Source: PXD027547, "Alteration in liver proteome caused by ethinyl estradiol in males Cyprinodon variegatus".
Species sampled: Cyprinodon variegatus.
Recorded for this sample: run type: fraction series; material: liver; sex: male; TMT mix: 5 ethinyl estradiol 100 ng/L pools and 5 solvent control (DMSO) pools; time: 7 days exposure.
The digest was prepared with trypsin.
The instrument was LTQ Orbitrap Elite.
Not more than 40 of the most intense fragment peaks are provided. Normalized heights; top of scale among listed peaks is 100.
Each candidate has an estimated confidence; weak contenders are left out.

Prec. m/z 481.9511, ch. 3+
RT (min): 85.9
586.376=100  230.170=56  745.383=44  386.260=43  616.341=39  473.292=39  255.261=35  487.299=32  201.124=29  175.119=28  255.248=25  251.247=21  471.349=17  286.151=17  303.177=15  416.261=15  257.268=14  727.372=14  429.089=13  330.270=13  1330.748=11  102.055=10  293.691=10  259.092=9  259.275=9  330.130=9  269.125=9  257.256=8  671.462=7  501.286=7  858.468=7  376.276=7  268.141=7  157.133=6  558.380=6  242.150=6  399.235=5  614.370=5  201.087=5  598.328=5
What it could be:
* IK[TMT6plex]DLEEALQR (0.99)
PTMs: a TMT 6/10/11-plex tag on K2; Molecular formula: C60[13C]4H111N16[15N]O20; Monoisotopic mass: 1442.8296 Da; Precursor error: +1.3 ppm; Matched intensity: 66%; Protein's organism: Cyprinodon variegatus; Observed mass: 1442.831 Da
Fragment assignments:
b3+	586.376
tag ion	230.170
y6+	745.383
y5+	616.341
internal K[TMT6plex]D	473.292
y4+	487.299
y1+	175.119
b2+	471.349
y2-NH3+	286.151
y2+	303.177
y3+	416.261
y6-H2O+	727.372
y9+	1330.748
E immonium	102.055
b3++	293.691
internal EE	259.092
internal EEA	330.130
y7+	858.468
a3+	558.380
internal LQ	242.150
y3-NH3+	399.235
internal EA	201.087
y5-H2O+	598.328